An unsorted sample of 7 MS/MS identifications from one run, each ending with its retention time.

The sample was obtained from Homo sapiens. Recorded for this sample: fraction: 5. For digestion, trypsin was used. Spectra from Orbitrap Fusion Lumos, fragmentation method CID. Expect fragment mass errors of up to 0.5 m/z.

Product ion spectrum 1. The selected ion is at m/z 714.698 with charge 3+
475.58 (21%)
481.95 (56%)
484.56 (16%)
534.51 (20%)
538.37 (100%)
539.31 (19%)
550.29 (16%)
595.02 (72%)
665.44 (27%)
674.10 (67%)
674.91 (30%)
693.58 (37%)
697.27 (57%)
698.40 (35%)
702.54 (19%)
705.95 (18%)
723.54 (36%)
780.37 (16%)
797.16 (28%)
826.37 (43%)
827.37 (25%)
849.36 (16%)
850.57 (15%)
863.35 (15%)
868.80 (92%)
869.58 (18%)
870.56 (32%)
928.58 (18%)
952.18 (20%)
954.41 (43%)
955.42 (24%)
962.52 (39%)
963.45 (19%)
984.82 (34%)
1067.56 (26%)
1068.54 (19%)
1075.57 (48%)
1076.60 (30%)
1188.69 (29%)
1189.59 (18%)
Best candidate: [TMT6plex]-MQSSADLIIQEFM[Oxidation]DLR (very strong)
Fragment ions: y8^2+ = 534.51; b8^2+ = 538.37; y4 = 550.29; b9^2+ = 595.02; y5 = 697.27; b11^2+ = 723.54; b12^2+ = 797.16; y6 = 826.37; b6 = 849.36; b13^2+ = 870.56; y7 = 954.41; y7 13C = 955.42; b7 = 962.52; b7 13C = 963.45; b15^2+ = 984.82; y8 = 1067.56; y8 13C = 1068.54; b8 = 1075.57; b8 13C = 1076.60; b9 = 1188.69; b9 13C = 1189.59
tR = 148.6 min

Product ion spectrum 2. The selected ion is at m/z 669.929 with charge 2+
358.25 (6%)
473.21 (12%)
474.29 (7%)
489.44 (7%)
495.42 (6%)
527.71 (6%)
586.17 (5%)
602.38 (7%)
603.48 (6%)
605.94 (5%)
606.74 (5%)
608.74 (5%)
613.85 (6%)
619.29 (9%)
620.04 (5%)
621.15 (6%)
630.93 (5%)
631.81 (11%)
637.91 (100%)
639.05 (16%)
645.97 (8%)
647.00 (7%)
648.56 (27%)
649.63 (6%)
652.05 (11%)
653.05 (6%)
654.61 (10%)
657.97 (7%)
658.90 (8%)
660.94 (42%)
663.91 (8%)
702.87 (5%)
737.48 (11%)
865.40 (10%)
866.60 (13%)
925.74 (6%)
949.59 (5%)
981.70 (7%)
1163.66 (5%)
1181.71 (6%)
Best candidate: [TMT6plex]-QHEIILK[TMT6plex] (strong)
Fragment ions: y2 = 489.44; b2 = 495.42; y3 = 602.38; p-H2O^2+ = 660.94; b4 = 737.48; y6 = 981.70
tR = 45.9 min

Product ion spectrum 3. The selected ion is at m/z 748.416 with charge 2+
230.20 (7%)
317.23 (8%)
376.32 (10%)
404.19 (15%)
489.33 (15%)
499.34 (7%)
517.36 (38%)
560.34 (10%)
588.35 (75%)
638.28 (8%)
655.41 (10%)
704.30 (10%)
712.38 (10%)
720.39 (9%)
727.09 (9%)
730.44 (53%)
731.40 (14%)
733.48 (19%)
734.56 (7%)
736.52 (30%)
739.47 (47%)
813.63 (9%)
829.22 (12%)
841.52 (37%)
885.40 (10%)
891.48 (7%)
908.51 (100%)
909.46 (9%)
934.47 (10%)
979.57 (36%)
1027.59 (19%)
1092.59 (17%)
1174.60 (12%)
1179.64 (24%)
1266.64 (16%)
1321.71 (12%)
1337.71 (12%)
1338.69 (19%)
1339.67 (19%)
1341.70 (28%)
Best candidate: [TMT6plex]-SSLAPGVWFFR (very strong)
Fragment ions: b1 = 317.23; a2 = 376.32; b2 = 404.19; a3 = 489.33; b3-H2O = 499.34; b3 = 517.36; a4 = 560.34; b4 = 588.35; y4-NH3 = 638.28; y4 = 655.41; p-H2O^2+ = 739.47; b7 = 841.52; y7-NH3 = 891.48; y7 = 908.51; y7 13C = 909.46; y8 = 979.57; b8 = 1027.59; y9 = 1092.59; b9 = 1174.60; y10 = 1179.64; b10 = 1321.71
tR = 122.6 min

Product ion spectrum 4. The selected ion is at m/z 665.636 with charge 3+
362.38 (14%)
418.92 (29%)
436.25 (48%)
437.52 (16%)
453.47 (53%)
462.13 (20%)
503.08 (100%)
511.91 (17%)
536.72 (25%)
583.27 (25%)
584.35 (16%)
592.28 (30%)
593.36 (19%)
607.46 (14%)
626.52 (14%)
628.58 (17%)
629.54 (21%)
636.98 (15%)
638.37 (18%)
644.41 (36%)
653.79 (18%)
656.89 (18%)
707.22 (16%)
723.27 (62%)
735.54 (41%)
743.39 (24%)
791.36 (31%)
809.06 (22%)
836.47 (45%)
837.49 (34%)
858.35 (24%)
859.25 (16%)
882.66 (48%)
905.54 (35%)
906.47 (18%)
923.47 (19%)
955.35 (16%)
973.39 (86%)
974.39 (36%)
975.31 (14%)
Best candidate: [TMT6plex]-YQAMLSVDDC[Carbamidomethyl]FGM[Oxidation]GR (very strong)
Fragment ions: y4 = 436.25; b7-H2O^2+ = 503.08; b7^2+ = 511.91; y9^2+ = 536.72; y5 = 583.27; b3 = 592.28; y11^2+ = 636.98; b4 = 723.27; y6 = 743.39; b12^2+ = 809.06; b5 = 836.47; y7 = 858.35; y7 13C = 859.25; b13^2+ = 882.66; b6 = 923.47; y8-H2O = 955.35; y8 = 973.39; y8 13C = 974.39
tR = 90.8 min

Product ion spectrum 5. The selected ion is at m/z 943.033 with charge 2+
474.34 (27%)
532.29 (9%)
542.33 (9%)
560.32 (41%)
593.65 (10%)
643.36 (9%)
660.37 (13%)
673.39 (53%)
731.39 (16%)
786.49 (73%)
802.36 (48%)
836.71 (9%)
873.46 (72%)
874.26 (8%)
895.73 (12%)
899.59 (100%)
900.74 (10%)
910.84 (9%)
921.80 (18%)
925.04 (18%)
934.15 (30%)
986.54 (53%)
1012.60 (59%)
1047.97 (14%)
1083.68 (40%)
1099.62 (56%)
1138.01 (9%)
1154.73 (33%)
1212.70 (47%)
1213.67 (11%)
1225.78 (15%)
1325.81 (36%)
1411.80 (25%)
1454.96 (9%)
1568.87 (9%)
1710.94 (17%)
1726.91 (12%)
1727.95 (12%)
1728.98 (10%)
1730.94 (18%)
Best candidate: [TMT6plex]-SNELLLLAAAGEGLER (very strong)
Fragment ions: y4 = 474.34; a3 = 532.29; b3-H2O = 542.33; b3 = 560.32; y6-NH3 = 643.36; y6 = 660.37; b4 = 673.39; y7 = 731.39; b5 = 786.49; y8 = 802.36; y9 = 873.46; y9 13C = 874.26; b6 = 899.59; b6 13C = 900.74; p-H2O^2+ = 934.15; y10 = 986.54; b7 = 1012.60; b8 = 1083.68; y11 = 1099.62; b9 = 1154.73; y12 = 1212.70; y12 13C = 1213.67; b10 = 1225.78; y13 = 1325.81; b12 = 1411.80; y14 = 1454.96; y15 = 1568.87; b15 = 1710.94
tR = 125.4 min

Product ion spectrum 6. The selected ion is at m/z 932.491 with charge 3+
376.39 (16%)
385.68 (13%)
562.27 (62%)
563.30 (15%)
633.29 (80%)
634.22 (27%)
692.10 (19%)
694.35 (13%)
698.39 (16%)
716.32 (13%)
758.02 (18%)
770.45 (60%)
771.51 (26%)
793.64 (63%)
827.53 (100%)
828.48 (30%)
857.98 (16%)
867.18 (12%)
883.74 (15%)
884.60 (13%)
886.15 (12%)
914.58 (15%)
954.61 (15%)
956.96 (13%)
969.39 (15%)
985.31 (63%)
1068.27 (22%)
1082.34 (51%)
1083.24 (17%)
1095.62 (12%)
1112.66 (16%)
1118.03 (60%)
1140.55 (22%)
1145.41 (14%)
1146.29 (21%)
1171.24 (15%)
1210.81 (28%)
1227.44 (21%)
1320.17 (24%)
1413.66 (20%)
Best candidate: [TMT6plex]-LLGGQEPSTWDELGEALHAGEK[TMT6plex] (very strong)
Fragment ions: y5^2+ = 385.68; y3 = 562.27; y3 13C = 563.30; y4 = 633.29; y4 13C = 634.22; y11^2+ = 692.10; b5 = 698.39; y5 = 770.45; y5 13C = 771.51; b6 = 827.53; y7 = 954.61; b16^2+ = 956.96; y16^2+ = 985.31; b18^2+ = 1082.34; b9-NH3 = 1095.62; b9 = 1112.66; b19^2+ = 1118.03; y9 = 1140.55; b20^2+ = 1146.29; b21^2+ = 1210.81; y21^2+ = 1227.44; b11 = 1413.66
tR = 122.4 min

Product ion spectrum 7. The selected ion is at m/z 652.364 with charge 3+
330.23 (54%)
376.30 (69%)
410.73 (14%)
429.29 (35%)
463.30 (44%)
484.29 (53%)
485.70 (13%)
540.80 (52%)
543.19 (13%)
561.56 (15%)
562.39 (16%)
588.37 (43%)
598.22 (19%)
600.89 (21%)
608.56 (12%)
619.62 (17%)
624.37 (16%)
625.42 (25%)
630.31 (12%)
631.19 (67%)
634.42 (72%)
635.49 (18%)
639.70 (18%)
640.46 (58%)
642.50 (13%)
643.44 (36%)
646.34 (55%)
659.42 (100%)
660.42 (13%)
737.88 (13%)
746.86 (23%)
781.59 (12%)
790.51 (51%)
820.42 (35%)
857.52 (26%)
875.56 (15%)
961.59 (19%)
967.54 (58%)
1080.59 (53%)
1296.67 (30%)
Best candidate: [TMT6plex]-MMSQLFLDTPVSK[TMT6plex] (very strong)
Fragment ions: y4^2+ = 330.23; y1 = 376.30; b5^2+ = 410.73; y2 = 463.30; b6^2+ = 484.29; b7^2+ = 540.80; y3 = 562.39; b8^2+ = 598.22; y4-NH3 = 642.50; p-H2O^3+ = 646.34; y4 = 659.42; y4 13C = 660.42; b11-H2O^2+ = 737.88; b11^2+ = 746.86; b12-H2O^2+ = 781.59; b12^2+ = 790.51; b5 = 820.42; y6-H2O = 857.52; y6 = 875.56; b6 = 967.54; b7 = 1080.59; b9 = 1296.67
tR = 122.0 min